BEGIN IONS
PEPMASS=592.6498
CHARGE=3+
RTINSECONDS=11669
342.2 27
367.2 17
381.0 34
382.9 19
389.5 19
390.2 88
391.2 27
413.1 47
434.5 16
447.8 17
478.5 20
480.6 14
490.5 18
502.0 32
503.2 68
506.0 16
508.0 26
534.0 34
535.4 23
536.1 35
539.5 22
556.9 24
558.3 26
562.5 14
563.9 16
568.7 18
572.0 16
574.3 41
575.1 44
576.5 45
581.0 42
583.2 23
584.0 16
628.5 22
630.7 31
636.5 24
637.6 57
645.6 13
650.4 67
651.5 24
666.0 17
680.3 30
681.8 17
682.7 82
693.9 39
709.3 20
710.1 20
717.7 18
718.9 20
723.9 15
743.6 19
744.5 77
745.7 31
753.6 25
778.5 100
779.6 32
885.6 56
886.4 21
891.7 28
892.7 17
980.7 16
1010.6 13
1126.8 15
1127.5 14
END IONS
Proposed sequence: AAQAAGSTNILQFLTNR 99%
Calculated mass: 1774.9326 Da
Precursor mass error: -2.8 ppm
Bonds covered: 9 of 16
Residues whose order the peaks leave open: A1-Q3, G6-I10, N16-R17
Ions assigned:
778.5	y6
390.2	y3
682.7	y12++
744.5	b15++
503.2	y4 or y8++
650.4	y5
637.6	b13++
885.6	b10
413.1	b5
693.9	b14++
779.6	y6 isotope
891.7	y7
342.2	b4
391.2	y3 isotope
753.6	y14++
651.5	y5 isotope
628.5	b13-H2O++
886.4	b10 isotope
892.7	y7 isotope
563.9	b12++

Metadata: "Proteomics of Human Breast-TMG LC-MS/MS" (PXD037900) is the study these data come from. Sample details: organism: Homo sapiens; material: decellularized breast tissue extracellular matrix; method: nanoLC-MS/MS, LTQ-Orbitrap Elite. Digestion protease: trypsin. Fragmentation technique: CID. Fragments were measured at unit resolution, so match them within 0.5 m/z.